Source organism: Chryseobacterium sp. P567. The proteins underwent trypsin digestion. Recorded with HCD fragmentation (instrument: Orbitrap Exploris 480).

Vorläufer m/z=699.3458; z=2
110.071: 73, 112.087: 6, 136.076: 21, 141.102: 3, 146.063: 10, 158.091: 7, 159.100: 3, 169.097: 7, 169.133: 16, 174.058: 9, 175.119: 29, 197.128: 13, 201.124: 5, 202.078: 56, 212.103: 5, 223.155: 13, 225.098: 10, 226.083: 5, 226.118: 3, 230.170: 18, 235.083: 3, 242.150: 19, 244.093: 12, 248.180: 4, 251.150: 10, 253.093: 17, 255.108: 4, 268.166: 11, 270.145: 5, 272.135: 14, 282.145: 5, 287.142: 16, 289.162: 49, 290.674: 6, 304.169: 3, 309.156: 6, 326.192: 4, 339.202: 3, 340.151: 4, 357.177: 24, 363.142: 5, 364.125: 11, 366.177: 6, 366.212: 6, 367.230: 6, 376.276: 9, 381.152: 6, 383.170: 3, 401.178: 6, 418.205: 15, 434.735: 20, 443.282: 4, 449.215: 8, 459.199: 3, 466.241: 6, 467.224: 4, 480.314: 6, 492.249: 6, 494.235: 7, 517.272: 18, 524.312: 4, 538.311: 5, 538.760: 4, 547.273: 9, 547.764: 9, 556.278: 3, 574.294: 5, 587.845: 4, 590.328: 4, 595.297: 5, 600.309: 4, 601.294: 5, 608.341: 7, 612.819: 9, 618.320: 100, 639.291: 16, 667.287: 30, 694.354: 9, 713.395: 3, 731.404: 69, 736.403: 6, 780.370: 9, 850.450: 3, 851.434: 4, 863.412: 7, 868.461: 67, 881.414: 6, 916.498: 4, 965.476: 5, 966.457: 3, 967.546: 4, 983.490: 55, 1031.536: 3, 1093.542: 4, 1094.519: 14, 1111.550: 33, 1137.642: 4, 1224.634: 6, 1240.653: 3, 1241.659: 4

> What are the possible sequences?
[Acetyl]-MLQDHITVENR
Confidence: 0.99

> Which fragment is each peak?
110.071: H immonium
112.087: R-NH3 immonium
146.063: a1
158.091: y1-NH3
174.058: b1
175.119: y1
201.124: internal TV
223.155: internal HI-CO
225.098: internal DH-CO
242.150: internal LQ
244.093: internal QD
251.150: internal HI
253.093: internal DH
272.135: y2-NH3
287.142: b2
289.162: y2
357.177: internal LQD
366.177: internal DHI
381.152: internal QDH
401.178: y3-NH3
418.205: y3
434.735: y7++
467.224: internal DHIT
492.249: y8++
494.235: internal LQDH
517.272: y4
547.273: y9-H2O++
547.764: y9-NH3++
556.278: y9++
600.309: y5-H2O
601.294: y5-NH3
612.819: y10++
618.320: y5
639.291: a5
667.287: b5
713.395: y6-H2O
731.404: y6
780.370: b6
850.450: y7-H2O
851.434: y7-NH3
863.412: b7-H2O
868.461: y7
881.414: b7
965.476: y8-H2O
966.457: y8-NH3
983.490: y8
1093.542: y9-H2O
1094.519: y9-NH3
1111.550: y9
1224.634: y10

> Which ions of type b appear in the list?
b1, b2, b5, b6 and b7.

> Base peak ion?
The ion observed at m/z 618.320 is y5. It represents the last 5 residues (TVENR), charge 1+.